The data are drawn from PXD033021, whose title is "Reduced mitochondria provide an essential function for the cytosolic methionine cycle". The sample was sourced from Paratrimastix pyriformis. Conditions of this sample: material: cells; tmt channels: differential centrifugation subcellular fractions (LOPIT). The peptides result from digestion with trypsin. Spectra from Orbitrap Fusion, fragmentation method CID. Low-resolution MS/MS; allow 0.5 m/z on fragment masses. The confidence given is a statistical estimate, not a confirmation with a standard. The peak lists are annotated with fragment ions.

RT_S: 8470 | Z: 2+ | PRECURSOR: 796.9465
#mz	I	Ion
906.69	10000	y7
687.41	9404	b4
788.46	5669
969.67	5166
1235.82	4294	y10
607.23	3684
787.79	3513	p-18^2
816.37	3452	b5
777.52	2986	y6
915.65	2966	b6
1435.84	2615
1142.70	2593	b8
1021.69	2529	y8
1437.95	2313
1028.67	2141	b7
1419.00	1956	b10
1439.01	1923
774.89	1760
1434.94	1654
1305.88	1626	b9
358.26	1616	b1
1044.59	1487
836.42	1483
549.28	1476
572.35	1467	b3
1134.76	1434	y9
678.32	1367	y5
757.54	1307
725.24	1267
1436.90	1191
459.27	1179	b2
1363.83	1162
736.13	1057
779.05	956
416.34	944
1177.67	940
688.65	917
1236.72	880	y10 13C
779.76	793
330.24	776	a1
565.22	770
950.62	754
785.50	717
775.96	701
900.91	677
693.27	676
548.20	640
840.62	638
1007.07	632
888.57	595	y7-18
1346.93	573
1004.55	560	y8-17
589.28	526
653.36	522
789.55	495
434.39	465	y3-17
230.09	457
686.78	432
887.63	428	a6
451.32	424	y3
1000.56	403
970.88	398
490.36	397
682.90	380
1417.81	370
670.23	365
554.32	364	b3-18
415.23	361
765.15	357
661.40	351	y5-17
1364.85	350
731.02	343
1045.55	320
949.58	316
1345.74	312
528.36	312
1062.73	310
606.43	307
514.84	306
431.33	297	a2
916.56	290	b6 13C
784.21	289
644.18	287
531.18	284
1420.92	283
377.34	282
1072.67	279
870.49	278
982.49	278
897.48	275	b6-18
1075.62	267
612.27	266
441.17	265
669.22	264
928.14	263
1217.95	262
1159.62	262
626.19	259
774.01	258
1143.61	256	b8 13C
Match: [+229.1629]-QTLDEVLNYLR
Estimated probability: 0.99
Elemental formula: C68[13C]4H118N17[15N]O22; Explained intensity: 50%; Bond coverage: 10 of 10; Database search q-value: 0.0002; Measured neutral mass: 1591.878 Da